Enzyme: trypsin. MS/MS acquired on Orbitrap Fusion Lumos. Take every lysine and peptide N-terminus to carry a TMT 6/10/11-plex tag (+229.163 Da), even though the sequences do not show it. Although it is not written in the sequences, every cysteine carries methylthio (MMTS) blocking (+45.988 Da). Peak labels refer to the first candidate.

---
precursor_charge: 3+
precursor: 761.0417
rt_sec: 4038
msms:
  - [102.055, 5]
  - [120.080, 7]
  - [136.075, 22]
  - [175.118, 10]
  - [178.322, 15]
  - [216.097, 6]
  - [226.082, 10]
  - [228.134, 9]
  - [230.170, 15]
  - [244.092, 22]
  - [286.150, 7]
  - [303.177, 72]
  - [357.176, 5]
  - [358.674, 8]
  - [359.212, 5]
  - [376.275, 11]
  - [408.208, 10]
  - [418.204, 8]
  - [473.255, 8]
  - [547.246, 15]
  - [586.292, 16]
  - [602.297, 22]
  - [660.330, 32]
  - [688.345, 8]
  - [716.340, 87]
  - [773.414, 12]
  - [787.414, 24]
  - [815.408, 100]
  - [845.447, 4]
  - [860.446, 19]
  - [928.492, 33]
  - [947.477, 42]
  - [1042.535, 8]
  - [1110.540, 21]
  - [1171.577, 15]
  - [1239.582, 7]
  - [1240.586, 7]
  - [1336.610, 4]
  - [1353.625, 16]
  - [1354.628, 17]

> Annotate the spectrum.
815.408 is b5; 716.340 is b4; 303.177 is y2; 947.477 is y8; 928.492 is b6; 660.330 is y5; 787.414 is a5; 244.092 is int. NE; 136.075 is imm Y; 602.297 is b3; 1110.540 is y9; 860.446 is y7; 1354.628 is y11 M+1; 1353.625 is y11; 547.246 is y4; 230.170 is intact tag; 1171.577 is b8; 773.414 is y6; 175.118 is y1; 226.082 is int. NE-H2O; 228.134 is int. IN; 473.255 is b2; 1042.535 is b7; 418.204 is y3; 688.345 is a4; 1240.586 is y10 M+1; 1239.582 is y10; 286.150 is y2-NH3; 216.097 is int. NE-CO; 359.212 is b1; 357.176 is int. INE; 102.055 is imm E; 1336.610 is y11-NH3

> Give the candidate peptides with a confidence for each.
ENENVINEYSSILEDQR
P(correct): 0.99
Runners-up: none in contention

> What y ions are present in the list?
y1, y2, y3, y4, y5, y6, y7, y8, y9, y10 and y11.

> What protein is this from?
Fibrinogen beta chain (Fgb, Q8K0E8), residues 154 to 170.

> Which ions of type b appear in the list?
b1, b2, b3, b4, b5, b6, b7 and b8.

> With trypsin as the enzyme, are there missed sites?
Zero missed sites.